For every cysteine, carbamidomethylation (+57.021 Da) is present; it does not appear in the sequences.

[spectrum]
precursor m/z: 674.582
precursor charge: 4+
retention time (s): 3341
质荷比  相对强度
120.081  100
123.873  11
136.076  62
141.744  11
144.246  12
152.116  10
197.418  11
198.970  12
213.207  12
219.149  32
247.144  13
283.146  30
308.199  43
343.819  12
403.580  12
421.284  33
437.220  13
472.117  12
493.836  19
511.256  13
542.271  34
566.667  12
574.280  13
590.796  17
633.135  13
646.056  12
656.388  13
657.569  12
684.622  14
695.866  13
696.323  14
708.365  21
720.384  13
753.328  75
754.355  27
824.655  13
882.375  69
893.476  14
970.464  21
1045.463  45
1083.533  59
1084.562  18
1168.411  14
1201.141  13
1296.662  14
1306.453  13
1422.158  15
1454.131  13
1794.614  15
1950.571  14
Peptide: VFEPCHTVIPPLLFYEGCVFDR (confidence 0.90)
Mods: only the fixed ones | Elemental formula: C126H183N29O33S2 | Calculated mass: 2694.2975 Da | Bonds covered: 9 of 21 | Taxon: Homo sapiens | Neutral mass: 2694.299 Da
Explained peaks: 437.220 is y3 +FDR, 696.323 is y5 +CV, 753.328 is y6 +G, 882.375 is y7 +E, 247.144 is b2 +VF, 970.464 is b8, 1083.533 is b9 +I, 542.271 is b9 2+, 590.796 is b10 2+ +P, 695.866 is b12 2+ +PL, 219.149 is a2, 308.199 is internal IPP, 421.284 is internal IPPL, 120.081 is immonium F, 136.076 is immonium Y

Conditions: The material is from Homo sapiens. Proteins were cut into peptides with trypsin. Fragmentation was done with HCD.